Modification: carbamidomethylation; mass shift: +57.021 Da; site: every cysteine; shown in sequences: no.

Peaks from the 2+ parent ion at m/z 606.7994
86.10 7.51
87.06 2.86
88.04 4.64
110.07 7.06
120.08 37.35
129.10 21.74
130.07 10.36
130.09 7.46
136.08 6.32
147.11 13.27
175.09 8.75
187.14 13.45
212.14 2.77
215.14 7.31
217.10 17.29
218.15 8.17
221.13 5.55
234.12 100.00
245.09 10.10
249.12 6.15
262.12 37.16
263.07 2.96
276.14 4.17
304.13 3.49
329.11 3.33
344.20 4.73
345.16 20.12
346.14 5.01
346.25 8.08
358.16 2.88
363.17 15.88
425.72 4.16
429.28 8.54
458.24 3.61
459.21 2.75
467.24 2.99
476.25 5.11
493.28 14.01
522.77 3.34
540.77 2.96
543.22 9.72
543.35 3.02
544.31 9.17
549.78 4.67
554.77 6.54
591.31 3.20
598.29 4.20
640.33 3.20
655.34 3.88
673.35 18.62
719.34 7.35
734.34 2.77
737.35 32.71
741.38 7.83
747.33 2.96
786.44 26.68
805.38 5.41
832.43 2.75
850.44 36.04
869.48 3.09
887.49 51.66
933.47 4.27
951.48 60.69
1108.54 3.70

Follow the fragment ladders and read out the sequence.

For precursor m/z 606.7994 and charge 2+: neutral mass 1211.584 Da.

y-ion series, C-terminus onward, starting at 19.018 (water plus a proton):
y1 147.11: +128.09 = K
y2 218.15: +71.04 = A
y3 346.25: +128.10 = K
y4 493.28: +147.03 = M(+15.99)
y6 737.35: +244.07 = possibly D + E, or M(+15.99) + P (order not shown)
y7 850.44: +113.09 = L/I
y8 951.48: +101.04 = T
What remains between the final y ion and the whole peptide (MH+)? 261.11 = possibly F + N (order not shown)

b series, N-terminal end first, starting from the mass of a proton (1.007):
b2 262.12: +261.11 = possibly F + N (order not shown)
b3 363.17: +101.05 = T
b4 476.25: +113.08 = L/I

Combined: <gap 261.11>TL<gap 244.07>M[+15.9949]KAK. These steps give only the mass of each gap. Each L may be isoleucine.

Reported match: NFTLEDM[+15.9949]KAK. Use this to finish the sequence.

- NF: calculated 261.111, observed 261.11
- ED: calculated 244.070, observed 244.07
Its calculated mass is 1211.586 Da, and the precursor gives 1211.584.

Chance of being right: 0.99
Fragment matches: 147.11 y1; 218.15 y2; 346.25 y3; 493.28 y4; 737.35 y6; 850.44 y7; 425.72 y7++; 951.48 y8; 549.78 y9++; 262.12 b2; 363.17 b3; 476.25 b4; 129.10 y1-H2O; 130.09 y1-NH3; 429.28 y4-CH4SO; 544.31 y5-CH4SO; 673.35 y6-CH4SO; 719.34 y6-H2O; 786.44 y7-CH4SO; 832.43 y7-H2O; 887.49 y8-CH4SO; 933.47 y8-H2O; 467.24 y8-H2O++; 540.77 y9-H2O++; 245.09 b2-NH3; 345.16 b3-H2O; 346.14 b3-NH3; 458.24 b4-H2O; 87.06 a1; 234.12 a2; 598.29 precursor-NH3++; 187.14 TL-CO internal; 215.14 TL internal; 221.13 FT-CO internal; 249.12 FT internal; 263.07 DM[+15.9949] internal; 276.14 M[+15.9949]K internal; 358.16 LED internal; 459.21 TLED internal; 86.10 imm(L/I); 88.04 imm(D); 120.08 imm(F)